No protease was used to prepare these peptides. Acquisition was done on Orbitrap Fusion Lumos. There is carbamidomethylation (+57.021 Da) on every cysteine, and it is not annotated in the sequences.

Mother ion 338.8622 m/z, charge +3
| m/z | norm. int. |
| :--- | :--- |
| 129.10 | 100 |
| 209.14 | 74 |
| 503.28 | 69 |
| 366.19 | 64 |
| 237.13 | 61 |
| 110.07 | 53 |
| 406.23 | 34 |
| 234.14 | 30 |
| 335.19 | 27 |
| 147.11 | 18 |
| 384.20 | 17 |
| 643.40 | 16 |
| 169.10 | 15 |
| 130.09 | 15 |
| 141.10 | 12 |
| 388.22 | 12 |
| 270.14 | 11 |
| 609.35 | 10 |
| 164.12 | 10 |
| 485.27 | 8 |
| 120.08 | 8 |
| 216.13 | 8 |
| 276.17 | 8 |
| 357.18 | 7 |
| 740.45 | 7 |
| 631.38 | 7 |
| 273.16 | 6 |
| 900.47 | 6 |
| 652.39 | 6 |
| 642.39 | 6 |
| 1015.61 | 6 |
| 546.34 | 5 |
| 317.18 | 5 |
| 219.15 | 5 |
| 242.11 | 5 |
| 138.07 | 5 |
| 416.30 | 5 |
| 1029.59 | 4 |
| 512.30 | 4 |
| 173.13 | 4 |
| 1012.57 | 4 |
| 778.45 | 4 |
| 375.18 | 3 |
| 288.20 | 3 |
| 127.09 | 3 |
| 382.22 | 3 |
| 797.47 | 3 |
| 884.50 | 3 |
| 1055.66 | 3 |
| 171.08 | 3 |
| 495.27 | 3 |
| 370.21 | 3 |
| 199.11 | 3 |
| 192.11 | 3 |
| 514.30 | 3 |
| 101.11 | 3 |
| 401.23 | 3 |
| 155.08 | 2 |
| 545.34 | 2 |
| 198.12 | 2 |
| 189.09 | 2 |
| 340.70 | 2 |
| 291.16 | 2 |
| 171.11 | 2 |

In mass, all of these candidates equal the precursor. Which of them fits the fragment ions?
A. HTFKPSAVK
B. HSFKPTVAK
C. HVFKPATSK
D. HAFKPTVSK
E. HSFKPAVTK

HVFKPATSK, labeled C. b and y ions matched: 1 for A, 1 for B, 12 for C, 3 for D and 1 for E.

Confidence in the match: 99%
Peak identities:
101.11 imm. K
110.07 imm. H
120.08 imm. F
129.10 y1-H2O
130.09 y1-NH3
141.10 internal-PA-CO
147.11 y1
169.10 internal-PA
171.08 internal-TS-H2O
189.09 internal-TS
209.14 a2
216.13 y2-H2O
234.14 y2
237.13 b2
270.14 internal-PAT
276.17 internal-FK
317.18 y3-H2O
335.19 y3
340.70 b6(2+)
357.18 internal-PATS
366.19 b3-H2O
382.22 b7-H2O(2+)
384.20 b3
388.22 y4-H2O
406.23 y4
485.27 y5-H2O
495.27 b4-NH3
503.28 y5
512.30 b4
609.35 b5
631.38 y6
778.45 y7
Looks chimeric with: KSGPPELRK, 3+, precursor 337.87. Ions: b3 273.16, b4 370.21, y3 416.30, y4 545.34, y5 642.39